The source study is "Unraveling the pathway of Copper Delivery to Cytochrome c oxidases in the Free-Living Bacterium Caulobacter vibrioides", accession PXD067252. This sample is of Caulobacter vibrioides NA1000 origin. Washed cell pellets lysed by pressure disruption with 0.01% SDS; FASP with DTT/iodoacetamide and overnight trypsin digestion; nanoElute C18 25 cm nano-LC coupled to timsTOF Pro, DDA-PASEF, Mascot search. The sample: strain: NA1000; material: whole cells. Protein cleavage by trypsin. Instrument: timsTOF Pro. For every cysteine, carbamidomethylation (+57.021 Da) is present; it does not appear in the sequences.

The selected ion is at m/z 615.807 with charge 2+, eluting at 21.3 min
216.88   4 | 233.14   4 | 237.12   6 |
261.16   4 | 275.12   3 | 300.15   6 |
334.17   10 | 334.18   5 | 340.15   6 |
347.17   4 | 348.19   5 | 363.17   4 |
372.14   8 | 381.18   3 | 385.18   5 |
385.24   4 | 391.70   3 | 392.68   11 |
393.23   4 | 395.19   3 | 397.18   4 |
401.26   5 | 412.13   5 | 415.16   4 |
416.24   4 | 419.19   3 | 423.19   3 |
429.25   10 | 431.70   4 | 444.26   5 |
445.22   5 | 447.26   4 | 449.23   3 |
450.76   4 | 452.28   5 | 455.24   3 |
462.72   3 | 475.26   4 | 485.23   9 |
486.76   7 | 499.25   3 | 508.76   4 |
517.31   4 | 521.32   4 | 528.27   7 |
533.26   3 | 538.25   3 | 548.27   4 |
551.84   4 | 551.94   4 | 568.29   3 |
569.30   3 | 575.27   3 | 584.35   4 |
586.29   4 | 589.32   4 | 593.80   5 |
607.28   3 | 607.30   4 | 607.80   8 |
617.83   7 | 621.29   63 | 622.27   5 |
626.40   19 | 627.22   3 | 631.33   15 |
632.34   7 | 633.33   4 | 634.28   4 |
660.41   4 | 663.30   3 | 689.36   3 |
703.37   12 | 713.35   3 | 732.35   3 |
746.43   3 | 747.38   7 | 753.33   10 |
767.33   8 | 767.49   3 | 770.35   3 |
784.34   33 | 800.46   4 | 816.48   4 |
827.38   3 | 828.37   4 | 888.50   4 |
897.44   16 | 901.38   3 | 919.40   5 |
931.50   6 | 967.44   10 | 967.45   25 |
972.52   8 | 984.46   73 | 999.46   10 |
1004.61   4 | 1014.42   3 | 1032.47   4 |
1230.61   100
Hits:
* FVSLYHHDGR (almost certain)
Intensity explained: 46%; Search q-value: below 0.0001; Organism: Caulobacter vibrioides; Neutral mass: 1229.599 Da
Fragment annotation:
m/z 334.18: b3+
m/z 347.17: y3+
m/z 392.68: y6++
m/z 429.25: b4-H2O+
m/z 447.26: b4+
m/z 533.26: y9-H2O++
m/z 607.28: precursor-NH3++
m/z 621.29: y5+
m/z 747.38: b6+
m/z 767.33: y6-NH3+
m/z 784.34: y6+
m/z 897.44: y7+
m/z 967.44: y8-NH3+
m/z 984.46: y8+
m/z 999.46: b8+
m/z 1230.61: precursor+